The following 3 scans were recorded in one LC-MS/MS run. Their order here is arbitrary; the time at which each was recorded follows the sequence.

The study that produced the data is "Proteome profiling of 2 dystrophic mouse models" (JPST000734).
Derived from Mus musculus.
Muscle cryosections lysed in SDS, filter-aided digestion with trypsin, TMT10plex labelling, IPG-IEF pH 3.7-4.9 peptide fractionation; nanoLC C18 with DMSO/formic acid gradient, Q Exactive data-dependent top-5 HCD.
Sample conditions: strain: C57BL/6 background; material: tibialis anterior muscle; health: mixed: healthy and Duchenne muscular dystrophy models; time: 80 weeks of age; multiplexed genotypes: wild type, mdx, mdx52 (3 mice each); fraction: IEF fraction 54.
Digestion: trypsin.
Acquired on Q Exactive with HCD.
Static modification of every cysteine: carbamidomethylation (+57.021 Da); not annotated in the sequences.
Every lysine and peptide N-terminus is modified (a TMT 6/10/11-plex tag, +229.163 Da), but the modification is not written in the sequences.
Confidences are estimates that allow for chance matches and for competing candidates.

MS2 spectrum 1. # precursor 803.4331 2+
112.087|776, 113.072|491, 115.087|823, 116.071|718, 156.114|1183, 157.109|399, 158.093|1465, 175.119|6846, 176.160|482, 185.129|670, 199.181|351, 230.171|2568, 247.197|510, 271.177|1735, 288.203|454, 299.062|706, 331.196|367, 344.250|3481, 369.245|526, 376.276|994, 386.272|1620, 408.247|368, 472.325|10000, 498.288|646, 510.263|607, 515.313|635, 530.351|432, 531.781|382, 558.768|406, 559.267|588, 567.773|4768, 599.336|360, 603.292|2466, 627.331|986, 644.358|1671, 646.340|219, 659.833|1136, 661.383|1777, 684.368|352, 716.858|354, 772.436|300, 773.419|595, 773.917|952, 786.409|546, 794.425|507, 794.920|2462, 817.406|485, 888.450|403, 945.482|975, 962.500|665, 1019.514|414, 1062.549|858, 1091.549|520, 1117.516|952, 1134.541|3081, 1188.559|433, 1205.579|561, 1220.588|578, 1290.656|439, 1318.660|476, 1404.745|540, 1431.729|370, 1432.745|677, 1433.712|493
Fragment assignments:
mz,ion
112.087,R-NH3 immonium
157.109,y1-H2O
158.093,y1-NH3
175.119,y1
185.129,int. AL
230.171,intact tag
271.177,y2-NH3
288.203,y2
386.272,b1
472.325,y4
498.288,b2-NH3
510.263,b6++
515.313,b2
558.768,b7-H2O++
567.773,b7++
603.292,b8++
627.331,b3-NH3
644.358,b3
659.833,b9++
684.368,y6-NH3
772.436,y7
794.425,p-H2O++
794.920,p-NH3++
817.406,b4-NH3
888.450,b5-NH3
945.482,y8-NH3
962.500,y8
1019.514,b6
1091.549,y9
1117.516,b7-NH3
1134.541,b7
1188.559,b8-NH3
1205.579,b8
1220.588,y10
1318.660,b9
Proposed peptide: REEW[Trp->Kynurenin]ANDALLR
Match confidence: 0.90
Alternative assignments: n/a
Retention time: 31.8 min

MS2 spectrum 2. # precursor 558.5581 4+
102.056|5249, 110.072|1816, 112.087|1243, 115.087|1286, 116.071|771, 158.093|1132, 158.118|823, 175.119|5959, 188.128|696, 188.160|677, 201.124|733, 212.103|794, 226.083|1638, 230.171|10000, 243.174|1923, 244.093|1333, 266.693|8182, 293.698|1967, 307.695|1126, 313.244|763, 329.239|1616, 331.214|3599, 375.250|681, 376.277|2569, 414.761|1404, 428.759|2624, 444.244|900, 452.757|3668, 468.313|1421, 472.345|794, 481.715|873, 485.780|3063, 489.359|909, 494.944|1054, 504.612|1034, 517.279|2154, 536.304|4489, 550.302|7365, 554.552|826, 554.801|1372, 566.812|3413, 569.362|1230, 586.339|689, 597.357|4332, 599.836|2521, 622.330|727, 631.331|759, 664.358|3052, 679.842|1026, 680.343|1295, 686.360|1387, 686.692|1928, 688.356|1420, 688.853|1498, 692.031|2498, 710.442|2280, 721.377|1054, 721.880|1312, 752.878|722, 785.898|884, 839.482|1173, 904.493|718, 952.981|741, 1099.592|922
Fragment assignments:
mz,ion
102.056,E immonium
112.087,R-NH3 immonium
158.093,y1-NH3
175.119,y1
226.083,int. EN-H2O
230.171,intact tag
243.174,b2++
244.093,int. EN
266.693,y2++
307.695,b3++
329.239,b1
331.214,y3++
428.759,b5++
444.244,y5-NH3++
452.757,y5++
468.313,b2-NH3
485.780,b6++
517.279,y6++
550.302,b7++
566.812,y7++
597.357,b3-NH3
599.836,b8++
622.330,y8-H2O++
631.331,y8++
664.358,b9++
679.842,y9-NH3++
680.343,y9-NH3++ iso1
688.356,y9++
688.853,y9++ iso1
710.442,b4-NH3
721.377,b10++
721.880,b10++ iso1
752.878,y10++
785.898,b11++
839.482,b5-NH3
1099.592,b7
Proposed peptide: VRELENEVENEQ[Deamidated]KR
Match confidence: 0.95
Alternative assignments: n/a
Retention time: 35.7 min

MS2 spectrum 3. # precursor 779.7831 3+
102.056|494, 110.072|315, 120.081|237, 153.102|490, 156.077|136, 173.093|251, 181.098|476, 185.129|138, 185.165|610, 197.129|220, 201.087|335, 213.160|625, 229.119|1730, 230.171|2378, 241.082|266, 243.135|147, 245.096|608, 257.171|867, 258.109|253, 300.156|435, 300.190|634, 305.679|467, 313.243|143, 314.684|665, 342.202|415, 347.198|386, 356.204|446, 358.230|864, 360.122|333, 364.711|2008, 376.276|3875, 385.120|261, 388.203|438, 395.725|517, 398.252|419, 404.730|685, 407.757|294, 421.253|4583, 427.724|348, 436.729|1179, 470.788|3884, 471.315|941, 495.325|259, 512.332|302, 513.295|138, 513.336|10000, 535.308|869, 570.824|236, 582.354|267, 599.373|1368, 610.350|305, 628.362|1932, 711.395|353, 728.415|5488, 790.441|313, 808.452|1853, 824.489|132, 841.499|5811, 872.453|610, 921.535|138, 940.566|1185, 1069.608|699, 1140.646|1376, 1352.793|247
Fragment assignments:
mz,ion
102.056,E immonium
110.072,H immonium
173.093,int. EA-CO
185.129,int. AI
185.165,int. LV-CO
201.087,int. EA
213.160,int. LV
229.119,int. VE
230.171,intact tag
243.135,int. EL
245.096,int. PM[Oxidation]
257.171,y2++
258.109,int. QE
300.156,int. VEA
314.684,y3++
342.202,int. ELV
356.204,y4-CH4SO++
358.230,b1
360.122,int. PM[Oxidation]N[Deamidated]
376.276,y1
388.203,y4++
404.730,y5-CH4SO++
436.729,y5++
471.315,b2
495.325,y2-H2O
513.336,y2
599.373,b3
610.350,y3-H2O
628.362,y3
711.395,b4-NH3
728.415,b4
808.452,y5-CH4SO
841.499,b5
872.453,y5
921.535,y6-CH4SO
940.566,b6
1069.608,b7
1140.646,b8
1352.793,b10
Proposed peptide: QIQELVEAIVLPM[Oxidation]N[Deamidated]HK
Match confidence: 0.95
Alternative assignments: QIQELVEAIVLP[Oxidation]MN[Deamidated]HK (0.05)
The doubt is over which residue is modified.
Retention time: 57.9 min